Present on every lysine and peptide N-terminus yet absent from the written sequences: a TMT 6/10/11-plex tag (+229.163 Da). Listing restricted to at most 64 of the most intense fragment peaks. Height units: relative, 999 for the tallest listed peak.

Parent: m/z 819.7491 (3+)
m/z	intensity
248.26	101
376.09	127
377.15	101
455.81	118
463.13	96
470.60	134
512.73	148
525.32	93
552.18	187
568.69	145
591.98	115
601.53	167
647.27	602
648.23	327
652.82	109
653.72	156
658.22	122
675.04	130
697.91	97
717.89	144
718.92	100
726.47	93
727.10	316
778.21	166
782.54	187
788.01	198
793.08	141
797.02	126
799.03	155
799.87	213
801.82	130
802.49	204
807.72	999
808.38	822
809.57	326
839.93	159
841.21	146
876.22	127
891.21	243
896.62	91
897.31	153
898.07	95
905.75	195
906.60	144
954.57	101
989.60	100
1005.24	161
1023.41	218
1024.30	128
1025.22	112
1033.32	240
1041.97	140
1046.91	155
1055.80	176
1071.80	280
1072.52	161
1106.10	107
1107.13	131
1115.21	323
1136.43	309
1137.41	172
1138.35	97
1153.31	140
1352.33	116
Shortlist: {"QFSNM(ox)GLLSQTEDNPSSK": "99%"}
Mods: oxidation on M5
Formula: C98[13C]8H171N25[15N]2O37S
Calculated monoisotopic mass: 2456.2259 Da
Error: -0.2 ppm
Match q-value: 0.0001
From protein: Trinucleotide repeat-containing gene 6B protein (TNRC6B, Q9UPQ9)
Position in protein: 1065-1082
Stretches of unproven order: Q1-L7, S9-T11, E12-N14
Peak labels:
248.26	101	?
376.09	127	y1
377.15	101	?
455.81	118	?
463.13	96	y2
470.60	134	?
512.73	148	?
525.32	93	?
552.18	187	?
568.69	145	?
591.98	115	?
601.53	167	?
647.27	602	y4
648.23	327	y4 M+1
652.82	109	?
653.72	156	?
658.22	122	?
675.04	130	?
697.91	97	?
717.89	144	y11²⁺ or b11-H2O²⁺
718.92	100	?
726.47	93	?
727.10	316	b11²⁺
778.21	166	?
782.54	187	?
788.01	198	?
793.08	141	?
797.02	126	?
799.03	155	?
799.87	213	?
801.82	130	?
802.49	204	?
807.72	999	?
808.38	822	?
809.57	326	?
839.93	159	b13-H2O²⁺
841.21	146	?
876.22	127	y6 or y14²⁺
891.21	243	?
896.62	91	?
897.31	153	?
898.07	95	?
905.75	195	b14²⁺
906.60	144	?
954.57	101	b15²⁺
989.60	100	?
1005.24	161	y7
1023.41	218	b7
1024.30	128	b7 M+1
1025.22	112	?
1033.32	240	?
1041.97	140	?
1046.91	155	?
1055.80	176	?
1071.80	280	?
1072.52	161	?
1106.10	107	?
1107.13	131	?
1115.21	323	?
1136.43	309	b8
1137.41	172	b8 M+1
1138.35	97	?
1153.31	140	?
1352.33	116	?

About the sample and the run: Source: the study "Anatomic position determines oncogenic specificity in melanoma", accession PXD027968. Sample from Homo sapiens. The protease here was trypsin. The peptide ions were fragmented by CID; the mass spectrometer was Orbitrap Fusion Lumos. Expect fragment mass errors of up to 0.5 m/z.